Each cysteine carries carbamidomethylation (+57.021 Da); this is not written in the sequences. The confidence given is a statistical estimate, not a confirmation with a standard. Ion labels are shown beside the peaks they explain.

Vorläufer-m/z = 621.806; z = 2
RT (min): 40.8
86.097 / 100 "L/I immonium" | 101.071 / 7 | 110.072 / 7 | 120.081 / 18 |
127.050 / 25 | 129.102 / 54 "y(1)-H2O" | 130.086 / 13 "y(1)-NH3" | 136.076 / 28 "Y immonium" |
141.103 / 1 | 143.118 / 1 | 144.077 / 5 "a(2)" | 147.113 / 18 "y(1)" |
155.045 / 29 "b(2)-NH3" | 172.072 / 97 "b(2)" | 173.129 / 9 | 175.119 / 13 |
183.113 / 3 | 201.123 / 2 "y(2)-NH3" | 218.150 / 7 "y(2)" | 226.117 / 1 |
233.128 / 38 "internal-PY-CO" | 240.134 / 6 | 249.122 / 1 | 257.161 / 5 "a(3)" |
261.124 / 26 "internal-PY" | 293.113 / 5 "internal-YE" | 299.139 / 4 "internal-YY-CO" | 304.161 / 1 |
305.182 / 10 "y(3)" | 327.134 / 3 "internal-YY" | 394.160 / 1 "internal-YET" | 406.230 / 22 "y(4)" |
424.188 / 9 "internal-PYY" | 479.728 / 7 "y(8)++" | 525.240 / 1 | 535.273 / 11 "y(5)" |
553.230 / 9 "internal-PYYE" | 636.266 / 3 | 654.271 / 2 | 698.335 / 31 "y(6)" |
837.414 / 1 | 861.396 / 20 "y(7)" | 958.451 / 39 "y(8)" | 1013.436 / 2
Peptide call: GNIPYYETSAK (0.99)
PTMs: none
Explained intensity: 85%
Bonds covered: 9 of 10
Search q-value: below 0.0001
Precursor neutral mass: 1241.597 Da
Residues whose order the peaks leave open: G1-N2

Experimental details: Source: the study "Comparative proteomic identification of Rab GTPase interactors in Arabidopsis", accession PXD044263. Taxon: Arabidopsis thaliana. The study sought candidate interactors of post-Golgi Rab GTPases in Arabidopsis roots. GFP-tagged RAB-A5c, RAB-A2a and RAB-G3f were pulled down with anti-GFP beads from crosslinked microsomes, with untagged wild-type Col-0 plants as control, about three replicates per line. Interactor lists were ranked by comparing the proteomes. Experimental condition: strain: Col-0; material: roots; treatment: naphthyl acetic acid; dose: 5 µM; time: 3 days after treatment (17 days growth); medium: 0.3x Murashige and Skoog, 1% sucrose, liquid; extract: anti-GFP co-immunoprecipitation of crosslinked microsomes. Proteins were digested with trypsin. The peptides were measured on Q Exactive.